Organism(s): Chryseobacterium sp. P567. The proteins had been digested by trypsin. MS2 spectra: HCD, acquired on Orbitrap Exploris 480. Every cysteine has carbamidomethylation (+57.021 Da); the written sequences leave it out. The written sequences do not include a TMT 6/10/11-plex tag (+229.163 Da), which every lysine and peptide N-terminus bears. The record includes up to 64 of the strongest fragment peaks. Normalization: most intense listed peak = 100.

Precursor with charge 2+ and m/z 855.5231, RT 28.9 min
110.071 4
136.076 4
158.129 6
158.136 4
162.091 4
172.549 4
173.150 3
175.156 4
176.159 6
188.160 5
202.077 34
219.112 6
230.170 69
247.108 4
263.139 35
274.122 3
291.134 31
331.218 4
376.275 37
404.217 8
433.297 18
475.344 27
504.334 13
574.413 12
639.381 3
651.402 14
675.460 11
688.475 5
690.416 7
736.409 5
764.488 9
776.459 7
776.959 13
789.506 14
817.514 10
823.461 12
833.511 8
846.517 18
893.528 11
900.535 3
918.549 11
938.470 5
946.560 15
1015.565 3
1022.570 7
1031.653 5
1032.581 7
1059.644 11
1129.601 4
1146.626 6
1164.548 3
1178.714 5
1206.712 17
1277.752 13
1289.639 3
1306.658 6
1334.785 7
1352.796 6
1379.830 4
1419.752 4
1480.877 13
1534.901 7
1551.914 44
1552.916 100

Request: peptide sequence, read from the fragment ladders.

The precursor ion at m/z 855.5231 carries charge 2+, so its neutral mass is 1709.032 Da.

The y series goes from the C-terminus, and its starting value is water plus a proton (19.018):
y1 376.275: +357.257 = K(+229.16)
y2 433.297: +57.022 = G
y3 504.334: +71.037 = A
y4 651.402: +147.068 = F
y5 764.488: +113.086 = L/I
y6 893.528: +129.040 = E
y7 1022.570: +129.042 = E
y8 1379.830: +357.260 = K(+229.16)
MH+ - last y ion: 330.21 = T with the terminal +229.16

b ions in order from the N-terminus, measured from a proton (1.007):
b1 331.218: +330.211 = T with the terminal +229.16
b2 688.475: +357.257 = K(+229.16)
b3 817.514: +129.039 = E
b4 946.560: +129.046 = E
b5 1059.644: +113.084 = L/I
b6 1206.712: +147.068 = F
b7 1277.752: +71.040 = A
Beyond the last b ion, up to the whole peptide (MH+, less water): 414.28 = a gap that could be G + K(+229.16)

Assigned peptide TKEELFAGK, theoretical mass 1709.033 Da. The steps do not tell L from I, so the letters chosen there are not shown by the ladders.

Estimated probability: 0.99
Fragment ions: 230.170 [intact tag] | 376.275 [y1] | 846.517 [prec-18^2] | 433.297 [y2] | 1206.712 [b6] | 946.560 [b4] | 651.402 [y4] | 1277.752 [b7] | 504.334 [y3] | 1059.644 [b5] | 893.528 [y6] | 817.514 [b3] | 764.488 [y5] | 690.416 [y8^2] | 1022.570 [y7] | 688.475 [b2] | 1178.714 [a6] | 1031.653 [a5] | 331.218 [b1] | 1379.830 [y8] | 639.381 [b7^2]